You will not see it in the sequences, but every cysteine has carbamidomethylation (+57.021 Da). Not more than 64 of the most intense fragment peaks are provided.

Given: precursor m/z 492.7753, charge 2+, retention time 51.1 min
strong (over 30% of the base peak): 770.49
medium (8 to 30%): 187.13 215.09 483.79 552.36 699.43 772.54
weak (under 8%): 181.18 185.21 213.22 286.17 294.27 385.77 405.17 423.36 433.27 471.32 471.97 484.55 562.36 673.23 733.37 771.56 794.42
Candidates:
#1 TLAFEELR(+6): confident
Modifications: a heavy SILAC label on R8; Chemical formula: C38[13C]6H71N11O14; Calculated monoisotopic mass: 983.5383 Da; Error: -2.3 ppm; Matched intensity: 83%; Cleavages seen: 6 of 7; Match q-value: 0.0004; Organism: Mus musculus; Measured neutral mass: 983.536 Da; Order not shown by the fragments: T1-L2
Peak labels: 770.49: y6+, 699.43: y5+, 483.79: prec-H2O++, 187.13: a2+, 215.09: b2+, 552.36: y4+, 286.17: b3+, 771.56: y6+ iso1, 294.27: y2+, 433.27: b4+, 423.36: y3+, 562.36: b5+, 181.18: y1+

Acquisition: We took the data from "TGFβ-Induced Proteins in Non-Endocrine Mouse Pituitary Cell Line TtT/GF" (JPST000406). Organism: Mus musculus. Sample conditions: strain: TtT/GF; material: cultured cells; silac mix: vehicle (light) and TGFβ (heavy); fraction: fraction 4. The proteins underwent trypsin digestion. Mass spectrometer: LTQ Orbitrap. The fragment scans are low resolution (about ±0.5 m/z).